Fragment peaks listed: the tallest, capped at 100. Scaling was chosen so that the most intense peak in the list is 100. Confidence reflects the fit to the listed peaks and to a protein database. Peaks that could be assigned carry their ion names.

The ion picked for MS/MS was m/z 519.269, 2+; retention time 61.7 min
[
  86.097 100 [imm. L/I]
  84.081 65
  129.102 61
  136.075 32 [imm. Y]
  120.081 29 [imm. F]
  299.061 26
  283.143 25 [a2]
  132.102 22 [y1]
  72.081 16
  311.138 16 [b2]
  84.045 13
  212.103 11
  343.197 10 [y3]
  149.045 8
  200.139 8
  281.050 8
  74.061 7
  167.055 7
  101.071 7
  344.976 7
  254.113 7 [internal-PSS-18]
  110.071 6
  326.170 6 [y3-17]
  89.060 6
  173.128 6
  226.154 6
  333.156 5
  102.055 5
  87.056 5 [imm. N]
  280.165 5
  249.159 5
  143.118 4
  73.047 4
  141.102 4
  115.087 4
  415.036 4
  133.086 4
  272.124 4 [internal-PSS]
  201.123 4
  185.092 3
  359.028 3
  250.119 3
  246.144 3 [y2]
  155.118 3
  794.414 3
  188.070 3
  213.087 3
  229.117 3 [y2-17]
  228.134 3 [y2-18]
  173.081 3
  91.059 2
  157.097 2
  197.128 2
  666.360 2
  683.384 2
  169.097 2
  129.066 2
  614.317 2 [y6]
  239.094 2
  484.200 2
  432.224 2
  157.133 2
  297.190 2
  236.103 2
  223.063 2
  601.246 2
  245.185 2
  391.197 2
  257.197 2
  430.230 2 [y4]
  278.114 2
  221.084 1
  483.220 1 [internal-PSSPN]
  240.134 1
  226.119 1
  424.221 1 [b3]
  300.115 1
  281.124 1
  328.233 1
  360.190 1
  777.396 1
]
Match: FYLPSSPNL, probability 99%
Modifications: none
Elemental formula: C50H72N10O14
Calculated monoisotopic mass: 1036.5229 Da
Share of listed intensity explained: 41%
Bonds covered: 6 of 8
Source protein: Nonsense-mediated mRNA decay factor SMG5 (SMG5, Q9UPR3)
Residues: 325-333
Protein's organism: Homo sapiens
Observed mass: 1036.523 Da
Stretches of unproven order: F1-Y2, P4-S5

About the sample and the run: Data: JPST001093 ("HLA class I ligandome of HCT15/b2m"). Origin (species): Homo sapiens. No enzymatic digestion preceded the measurement of these peptides. The instrument in this experiment was Q Exactive.